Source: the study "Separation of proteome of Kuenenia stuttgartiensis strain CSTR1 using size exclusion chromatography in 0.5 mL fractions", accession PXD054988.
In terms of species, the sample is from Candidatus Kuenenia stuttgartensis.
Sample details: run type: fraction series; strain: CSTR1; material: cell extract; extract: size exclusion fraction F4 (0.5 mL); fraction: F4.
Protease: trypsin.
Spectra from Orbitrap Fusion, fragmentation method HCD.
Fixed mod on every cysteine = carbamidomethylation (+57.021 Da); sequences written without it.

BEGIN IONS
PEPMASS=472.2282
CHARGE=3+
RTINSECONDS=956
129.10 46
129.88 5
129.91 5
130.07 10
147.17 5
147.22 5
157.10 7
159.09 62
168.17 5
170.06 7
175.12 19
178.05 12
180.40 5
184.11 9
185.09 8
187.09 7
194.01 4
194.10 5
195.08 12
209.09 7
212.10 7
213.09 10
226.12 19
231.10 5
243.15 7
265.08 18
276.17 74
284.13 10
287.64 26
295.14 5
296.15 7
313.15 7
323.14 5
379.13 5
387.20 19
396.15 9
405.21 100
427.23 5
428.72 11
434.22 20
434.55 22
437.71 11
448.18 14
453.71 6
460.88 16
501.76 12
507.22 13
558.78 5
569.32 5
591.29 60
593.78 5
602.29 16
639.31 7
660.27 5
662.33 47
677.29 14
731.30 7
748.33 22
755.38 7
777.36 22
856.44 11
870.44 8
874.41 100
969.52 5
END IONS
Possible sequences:
1. NPSNKPDAWETR 99%
Modifications: none
Chemical formula: C60H91N19O21
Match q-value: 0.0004
Taxon: Kuenenia stuttgartiensis
Stretches of unproven order: none
Peak identities:
157.10  PS-CO internal
159.09  imm(W)
175.12  y1+
184.11  a2+
185.09  PS internal
194.10  y3-H2O++
195.08  b2-NH3+
212.10  b2+
213.09  PD internal
231.10  ET internal
243.15  NK internal
276.17  y2+
284.13  PDA internal
287.64  y4-NH3++
296.15  y4++
387.20  y3-H2O+
396.15  b4-NH3+
405.21  y3+
427.23  PSNK internal
434.22  y11+++
434.55  y11+++ isotope
437.71  y7++
501.76  y8++
558.78  y9++
591.29  y4+
593.78  y10-NH3++
602.29  y10++
639.31  PSNKPD internal
662.33  y5+
777.36  y6+
874.41  y7+